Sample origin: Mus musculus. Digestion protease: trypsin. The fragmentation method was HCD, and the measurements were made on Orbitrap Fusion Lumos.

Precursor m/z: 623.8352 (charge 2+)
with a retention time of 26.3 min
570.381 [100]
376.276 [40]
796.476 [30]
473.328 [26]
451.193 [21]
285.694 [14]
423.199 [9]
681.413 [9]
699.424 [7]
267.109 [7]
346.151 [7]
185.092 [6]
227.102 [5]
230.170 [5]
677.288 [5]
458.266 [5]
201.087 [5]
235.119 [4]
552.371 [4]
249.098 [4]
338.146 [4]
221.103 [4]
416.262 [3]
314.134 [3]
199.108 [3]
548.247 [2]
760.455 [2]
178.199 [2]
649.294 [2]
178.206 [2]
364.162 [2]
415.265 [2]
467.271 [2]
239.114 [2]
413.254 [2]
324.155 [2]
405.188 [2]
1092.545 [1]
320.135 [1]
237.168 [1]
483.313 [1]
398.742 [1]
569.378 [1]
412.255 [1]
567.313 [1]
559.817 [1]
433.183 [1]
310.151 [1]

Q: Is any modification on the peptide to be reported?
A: Yes. Mods: acetylation on the N-terminus and a TMT 6/10/11-plex tag on K9.

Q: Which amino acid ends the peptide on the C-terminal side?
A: It is lysine (K).

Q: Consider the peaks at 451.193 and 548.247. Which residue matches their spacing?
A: A residue mass of 97.053, that of proline (P), matches the observed gap of 97.054.

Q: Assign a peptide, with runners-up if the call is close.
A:
#1 [Acetyl]-AAEHPEPPK[TMT6plex]: almost certain

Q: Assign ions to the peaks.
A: 376.276 (y1) | 473.328 (y2) | 570.381 (y3) | 699.424 (y4) | 796.476 (y5) | 398.742 (y5(2+)) | 467.271 (y6(2+)) | 567.313 (y8(2+)) | 185.092 (b2) | 314.134 (b3) | 451.193 (b4) | 548.247 (b5) | 677.288 (b6) | 552.371 (y3-H2O) | 681.413 (y4-H2O) | 458.266 (y6-H2O(2+)) | 433.183 (b4-H2O) | 423.199 (a4) | 649.294 (a6) | 199.108 (internal-PE-CO) | 201.087 (internal-AE) | 227.102 (internal-PE) | 235.119 (internal-HP) | 239.114 (internal-EH-CO) | 249.098 (internal-EH-H2O) | 267.109 (internal-EH) | 320.135 (internal-AEH-H2O) | 324.155 (internal-PEP) | 338.146 (internal-AEH) | 346.151 (internal-EHP-H2O) | 364.162 (internal-EHP) | 230.170 (tag ion)

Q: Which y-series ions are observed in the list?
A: y1, y2, y3, y4, y5, y6 and y8.

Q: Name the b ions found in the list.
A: b2, b3, b4, b5 and b6.